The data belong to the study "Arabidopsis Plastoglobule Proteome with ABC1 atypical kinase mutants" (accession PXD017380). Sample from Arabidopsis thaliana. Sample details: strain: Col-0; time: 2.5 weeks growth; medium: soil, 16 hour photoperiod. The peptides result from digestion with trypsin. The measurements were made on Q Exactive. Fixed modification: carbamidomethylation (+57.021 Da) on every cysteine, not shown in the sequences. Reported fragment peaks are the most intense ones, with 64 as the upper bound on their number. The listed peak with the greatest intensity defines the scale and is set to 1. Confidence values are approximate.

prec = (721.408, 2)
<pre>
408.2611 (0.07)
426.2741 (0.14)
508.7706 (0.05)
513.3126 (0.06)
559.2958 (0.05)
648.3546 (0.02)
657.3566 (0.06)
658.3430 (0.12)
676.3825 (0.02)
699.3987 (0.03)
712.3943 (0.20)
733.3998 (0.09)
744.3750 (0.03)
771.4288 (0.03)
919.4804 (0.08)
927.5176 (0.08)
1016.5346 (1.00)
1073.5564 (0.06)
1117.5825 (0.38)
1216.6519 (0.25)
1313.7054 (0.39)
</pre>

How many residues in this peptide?
Its length is 13 residues.

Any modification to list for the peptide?
No, nothing to report.

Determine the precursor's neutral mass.
Taking the proton mass 1.00728 off the m/z and then multiplying by 2 gives 1440.801 Da.

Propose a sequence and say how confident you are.
KPVTPWGYPALGR, 0.90

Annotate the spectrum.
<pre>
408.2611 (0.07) [b4-H2O]
426.2741 (0.14) [b4]
508.7706 (0.05) [y9^2]
513.3126 (0.06) [y5]
559.2958 (0.05) [y10^2]
648.3546 (0.02) [y12-H2O^2]
657.3566 (0.06) [y12^2]
658.3430 (0.12) [?]
676.3825 (0.02) [y6]
699.3987 (0.03) [?]
712.3943 (0.20) [prec-H2O^2]
733.3998 (0.09) [y7]
744.3750 (0.03) [?]
771.4288 (0.03) [?]
919.4804 (0.08) [y8]
927.5176 (0.08) [?]
1016.5346 (1.00) [y9]
1073.5564 (0.06) [?]
1117.5825 (0.38) [y10]
1216.6519 (0.25) [y11]
1313.7054 (0.39) [y12]
</pre>

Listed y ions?
y5, y6, y7, y8, y9, y10, y11 and y12.

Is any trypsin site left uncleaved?
No missed sites.

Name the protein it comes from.
Large ribosomal subunit protein uL2cz/uL2cy (rpl2-A, P56791), residues 243 to 255 (shared; other genes: 1).

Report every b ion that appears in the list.
b4.